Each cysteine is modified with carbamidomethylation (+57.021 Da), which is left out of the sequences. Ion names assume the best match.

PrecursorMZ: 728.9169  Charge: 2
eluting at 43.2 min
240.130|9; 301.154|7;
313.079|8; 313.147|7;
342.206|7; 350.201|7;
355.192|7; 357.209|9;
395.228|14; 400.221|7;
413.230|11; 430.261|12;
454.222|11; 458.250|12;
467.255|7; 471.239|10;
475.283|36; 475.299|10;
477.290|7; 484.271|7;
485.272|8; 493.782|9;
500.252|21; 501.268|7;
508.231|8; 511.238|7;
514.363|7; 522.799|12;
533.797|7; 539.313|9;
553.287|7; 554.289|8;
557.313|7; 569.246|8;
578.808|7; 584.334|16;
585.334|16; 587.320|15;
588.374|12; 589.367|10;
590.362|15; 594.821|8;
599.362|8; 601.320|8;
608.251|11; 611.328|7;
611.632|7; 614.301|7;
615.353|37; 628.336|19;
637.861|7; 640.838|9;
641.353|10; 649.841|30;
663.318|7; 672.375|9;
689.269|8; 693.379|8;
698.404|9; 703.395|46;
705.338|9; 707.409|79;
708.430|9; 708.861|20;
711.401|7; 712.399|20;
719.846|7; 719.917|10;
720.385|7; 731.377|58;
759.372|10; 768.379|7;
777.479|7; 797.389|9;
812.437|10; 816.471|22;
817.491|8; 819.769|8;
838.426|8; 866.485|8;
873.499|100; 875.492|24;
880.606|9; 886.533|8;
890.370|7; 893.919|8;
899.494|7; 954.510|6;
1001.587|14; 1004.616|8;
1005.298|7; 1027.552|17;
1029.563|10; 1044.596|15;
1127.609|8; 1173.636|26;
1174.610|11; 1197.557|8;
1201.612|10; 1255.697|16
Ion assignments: {"y4": 475.283, "y5": 588.374, "y6": 703.395, "y7": 816.471, "y8": 873.499, "y9": 1044.596, "y9++": 522.799, "y10": 1173.636, "y10++": 587.320, "y12++": 672.375, "b4": 413.230, "b5": 584.334, "b6": 641.353, "y3-NH3": 357.209, "y4-NH3": 458.250, "y7-NH3++": 400.221, "y9-NH3": 1027.552, "y10-NH3++": 578.808, "y11-NH3": 1255.697, "y11-NH3++": 628.336, "b4-H2O": 395.228, "b10-NH3++": 533.797, "precursor-H2O++": 719.917}
Candidate: LAVEK(+43.01)GIDLTQVK
ID confidence: 90%
Formula: C64H113N17O21 | Backbone bonds with an ion: 8 of 12 | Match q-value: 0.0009

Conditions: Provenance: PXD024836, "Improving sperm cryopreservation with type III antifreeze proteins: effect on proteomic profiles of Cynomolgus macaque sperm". Sample conditions: organism: Macaca fascicularis; material: sperm. The digest was prepared with trypsin. Measurements were performed with timsTOF Pro as the instrument.